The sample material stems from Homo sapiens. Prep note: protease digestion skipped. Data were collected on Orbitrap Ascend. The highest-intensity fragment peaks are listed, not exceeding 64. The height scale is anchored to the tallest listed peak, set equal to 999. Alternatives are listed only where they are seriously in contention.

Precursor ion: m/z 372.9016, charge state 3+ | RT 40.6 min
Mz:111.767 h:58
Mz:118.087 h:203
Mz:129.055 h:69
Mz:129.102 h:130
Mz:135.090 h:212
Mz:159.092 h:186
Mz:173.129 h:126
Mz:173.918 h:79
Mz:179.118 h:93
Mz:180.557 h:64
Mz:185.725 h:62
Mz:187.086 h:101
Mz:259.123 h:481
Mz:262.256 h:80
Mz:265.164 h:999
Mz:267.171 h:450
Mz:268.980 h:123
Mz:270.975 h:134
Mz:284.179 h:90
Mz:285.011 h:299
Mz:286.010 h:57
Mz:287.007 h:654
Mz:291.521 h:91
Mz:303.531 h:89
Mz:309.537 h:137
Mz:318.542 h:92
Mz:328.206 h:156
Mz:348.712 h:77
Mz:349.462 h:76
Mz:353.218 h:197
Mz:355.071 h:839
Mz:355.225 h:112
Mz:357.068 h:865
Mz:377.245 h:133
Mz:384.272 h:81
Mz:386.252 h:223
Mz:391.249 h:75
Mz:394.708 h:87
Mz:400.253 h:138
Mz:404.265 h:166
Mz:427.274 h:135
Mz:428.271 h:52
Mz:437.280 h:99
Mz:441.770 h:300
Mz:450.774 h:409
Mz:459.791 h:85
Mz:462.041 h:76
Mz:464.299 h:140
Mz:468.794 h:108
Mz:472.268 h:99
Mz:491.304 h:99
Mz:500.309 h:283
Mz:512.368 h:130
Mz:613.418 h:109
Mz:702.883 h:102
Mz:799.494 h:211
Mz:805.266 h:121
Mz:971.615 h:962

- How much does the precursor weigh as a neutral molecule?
  By the relation M = (m/z − 1.00728) × 3, M is 1115.683 Da.

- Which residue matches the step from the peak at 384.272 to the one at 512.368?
  The two peaks differ by 128.096; this matches lysine (K), residue mass 128.095.

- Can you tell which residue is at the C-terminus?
  V = valine.

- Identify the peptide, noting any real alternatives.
  1. RVKKTWTVV 0.99

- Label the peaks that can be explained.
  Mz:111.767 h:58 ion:unassigned
Mz:118.087 h:203 ion:y1
Mz:129.055 h:69 ion:unassigned
Mz:129.102 h:130 ion:unassigned
Mz:135.090 h:212 ion:unassigned
Mz:159.092 h:186 ion:Imm-W
Mz:173.129 h:126 ion:unassigned
Mz:173.918 h:79 ion:unassigned
Mz:179.118 h:93 ion:unassigned
Mz:180.557 h:64 ion:unassigned
Mz:185.725 h:62 ion:unassigned
Mz:187.086 h:101 ion:unassigned
Mz:259.123 h:481 ion:unassigned
Mz:262.256 h:80 ion:unassigned
Mz:265.164 h:999 ion:unassigned
Mz:267.171 h:450 ion:unassigned
Mz:268.980 h:123 ion:unassigned
Mz:270.975 h:134 ion:unassigned
Mz:284.179 h:90 ion:unassigned
Mz:285.011 h:299 ion:unassigned
Mz:286.010 h:57 ion:unassigned
Mz:287.007 h:654 ion:unassigned
Mz:291.521 h:91 ion:unassigned
Mz:303.531 h:89 ion:unassigned
Mz:309.537 h:137 ion:unassigned
Mz:318.542 h:92 ion:unassigned
Mz:328.206 h:156 ion:unassigned
Mz:348.712 h:77 ion:unassigned
Mz:349.462 h:76 ion:unassigned
Mz:353.218 h:197 ion:unassigned
Mz:355.071 h:839 ion:unassigned
Mz:355.225 h:112 ion:unassigned
Mz:357.068 h:865 ion:unassigned
Mz:377.245 h:133 ion:unassigned
Mz:384.272 h:81 ion:b3
Mz:386.252 h:223 ion:unassigned
Mz:391.249 h:75 ion:b6-H2O++
Mz:394.708 h:87 ion:unassigned
Mz:400.253 h:138 ion:b6++
Mz:404.265 h:166 ion:unassigned
Mz:427.274 h:135 ion:unassigned
Mz:428.271 h:52 ion:unassigned
Mz:437.280 h:99 ion:unassigned
Mz:441.770 h:300 ion:b7-H2O++
Mz:450.774 h:409 ion:b7++
Mz:459.791 h:85 ion:unassigned
Mz:462.041 h:76 ion:unassigned
Mz:464.299 h:140 ion:unassigned
Mz:468.794 h:108 ion:unassigned
Mz:472.268 h:99 ion:unassigned
Mz:491.304 h:99 ion:b8-H2O++
Mz:500.309 h:283 ion:b8++
Mz:512.368 h:130 ion:b4
Mz:613.418 h:109 ion:b5
Mz:702.883 h:102 ion:unassigned
Mz:799.494 h:211 ion:b6
Mz:805.266 h:121 ion:unassigned
Mz:971.615 h:962 ion:unassigned

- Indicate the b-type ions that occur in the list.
  b3, b4, b5, b6, b7 and b8.

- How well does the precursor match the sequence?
  Error +1.3 ppm vs. calculated m/z 372.9011.